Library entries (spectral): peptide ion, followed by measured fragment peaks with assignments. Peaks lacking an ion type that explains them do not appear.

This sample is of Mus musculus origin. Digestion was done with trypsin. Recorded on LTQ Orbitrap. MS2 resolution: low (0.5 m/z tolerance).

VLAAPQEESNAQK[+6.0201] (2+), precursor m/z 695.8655
213.20, 4 [b2+]
284.26, 10 [b3+]
327.32, 7 [a4+]
355.11, 11 [b4+]
518.78, 53 [y9++]
554.35, 24 [y10++]
589.91, 21 [y11++]
646.33, 5 [y12++]
687.05, 34 [prec-H2O++]
811.60, 6 [y7+]
838.39, 5 [b8+]
1036.54, 100 [y9+]
1107.70, 22 [y10+]
1110.50, 4 [b11+]
1178.54, 15 [y11+]
1238.55, 11 [b12+]
Est. probability: 0.99

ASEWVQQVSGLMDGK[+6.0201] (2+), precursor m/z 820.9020
555.07, 21 [b5-H2O+]
573.34, 21 [b5+]
626.39, 41 [y6+]
677.31, 22 [y12++]
713.38, 100 [y7+]
785.60, 20 [y14++]
812.06, 84 [prec-H2O++]
940.65, 24 [y9+]
997.53, 25 [b9-H2O+]
1015.46, 30 [b9+]
1068.60, 59 [y10+]
1167.68, 35 [y11+]
1185.41, 40 [b11+]
1316.63, 33 [b12+]
Est. probability: 0.99

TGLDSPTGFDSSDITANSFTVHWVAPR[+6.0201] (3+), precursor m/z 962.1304
349.46, 4 [y3+]
387.32, 4 [b4+]
474.42, 5 [b5+]
746.79, 7 [y13++]
771.66, 11 [y6+]
803.17, 5 [y14++]
804.64, 21 [y22+++]
833.72, 22 [y23+++]
903.88, 9 [y25-H2O+++ or y16++]
947.78, 14 [y17++]
1005.30, 40 [y18++]
1078.91, 24 [y19++ or b11+]
1157.67, 14 [y21++]
1197.49, 15 [y22-H2O++]
1206.10, 100 [y10+]
1249.97, 64 [y23++]
1307.23, 24 [y24++]
Est. probability: 0.99

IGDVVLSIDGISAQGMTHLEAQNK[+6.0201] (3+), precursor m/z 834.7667
385.20, 4 [b4+]
484.31, 11 [b5+]
597.45, 3 [b6+]
666.40, 4 [b7-H2O+]
684.43, 4 [b7+]
767.43, 6 [y14++]
796.10, 17 [y15++]
853.70, 34 [y16++]
909.88, 12 [y17++]
953.72, 67 [y18++]
1010.30, 100 [y19++]
1059.42, 34 [y20++]
1077.51, 8 [y9+]
1166.96, 10 [y22++ or b23-H2O++]
1195.58, 13 [y23++]
Est. probability: 0.99